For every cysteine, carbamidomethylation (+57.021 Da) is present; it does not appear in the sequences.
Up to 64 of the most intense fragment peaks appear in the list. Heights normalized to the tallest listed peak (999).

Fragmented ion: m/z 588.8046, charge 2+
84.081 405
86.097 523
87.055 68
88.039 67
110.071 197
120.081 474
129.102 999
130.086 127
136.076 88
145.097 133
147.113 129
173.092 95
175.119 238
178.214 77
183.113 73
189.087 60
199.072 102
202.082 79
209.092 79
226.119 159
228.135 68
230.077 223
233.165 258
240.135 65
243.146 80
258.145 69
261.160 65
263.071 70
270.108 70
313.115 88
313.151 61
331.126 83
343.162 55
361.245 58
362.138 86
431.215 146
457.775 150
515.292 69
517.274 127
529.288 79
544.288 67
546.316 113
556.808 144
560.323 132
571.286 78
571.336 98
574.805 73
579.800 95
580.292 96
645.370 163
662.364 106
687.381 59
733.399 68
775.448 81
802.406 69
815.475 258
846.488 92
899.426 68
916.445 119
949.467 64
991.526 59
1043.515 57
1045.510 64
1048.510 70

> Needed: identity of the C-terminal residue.
R, arginine.

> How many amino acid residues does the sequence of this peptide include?
Its length is 10 residues.

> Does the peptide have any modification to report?
Yes: oxidation on M1.

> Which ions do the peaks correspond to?
84.08 imm(K-NH3), 86.10 imm(L/I), 87.06 imm(N), 88.04 imm(D), 175.12 y1, 199.07 b2-CH4SO, 263.07 b2, 343.16 int. IND, 362.14 b3, 457.78 y8 2+, 515.29 y9 2+, 517.27 y4, 556.81 prec-CH4SO 2+, 579.80 prec-H2O 2+, 580.29 prec-NH3 2+, 645.37 y5, 815.48 y7

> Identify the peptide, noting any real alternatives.
M(ox)DVGIKINDR (99%)

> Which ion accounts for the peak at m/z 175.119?
The signal at m/z 175.119 corresponds to y1, namely the last residue (R), charge 1+.

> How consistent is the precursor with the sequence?
Since the calculated m/z is 588.8057, the error works out to -1.9 ppm.